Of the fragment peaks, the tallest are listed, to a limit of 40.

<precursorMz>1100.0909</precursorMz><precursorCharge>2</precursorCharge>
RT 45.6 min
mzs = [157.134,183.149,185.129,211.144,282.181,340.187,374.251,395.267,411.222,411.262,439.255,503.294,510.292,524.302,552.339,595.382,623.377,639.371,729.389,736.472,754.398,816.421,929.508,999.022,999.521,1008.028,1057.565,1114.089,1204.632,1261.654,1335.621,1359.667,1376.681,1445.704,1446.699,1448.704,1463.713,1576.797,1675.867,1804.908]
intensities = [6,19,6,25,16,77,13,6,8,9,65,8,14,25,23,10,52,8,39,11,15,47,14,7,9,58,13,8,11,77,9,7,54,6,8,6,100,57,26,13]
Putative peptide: ALPLEVISN[Deamidated]GFQISPEEARK
Confidence: 0.99
Modifications: deamidation on N9; Elemental formula: C98H159N25O32; Theoretical neutral mass: 2198.1583 Da; Bonds covered: 15 of 19; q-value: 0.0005; Observed mass: 2198.167 Da; Stretches of unproven order: A1-L2, P15-E16, A18-K20
Annotated peaks: {"y13": 1463.713, "y11": 1261.654, "int. PLE": 340.187, "int. PLEV": 439.255, "y18++": 1008.028, "y14": 1576.797, "y12": 1376.681, "b6": 623.377, "y7": 816.421, "y6": 729.389, "y15": 1675.867, "int. LP": 211.144, "int. PLEVI": 552.339, "int. LP-CO": 183.149, "b3": 282.181, "y8": 929.508, "y3": 374.251, "y9": 1057.565, "y16": 1804.908, "y10": 1204.632, "a6": 595.382, "y18-NH3++": 999.521, "y4": 503.294, "int. PLEVIS": 639.371, "y13-NH3": 1446.699, "y12-NH3": 1359.667, "y18-H2O++": 999.022, "y13-H2O": 1445.704, "a2": 157.134, "b2": 185.129, "b4": 395.267}

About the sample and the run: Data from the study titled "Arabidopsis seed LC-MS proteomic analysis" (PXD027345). The biological material was derived from Arabidopsis thaliana. Recorded for this sample: strain: Columbia-0; material: germinating seeds; genotype: wild type; extract: total protein, chloroform/methanol precipitation, tryptic digest. Proteins were subjected to digestion with trypsin. Which instrument and fragmentation? Q Exactive HF and HCD.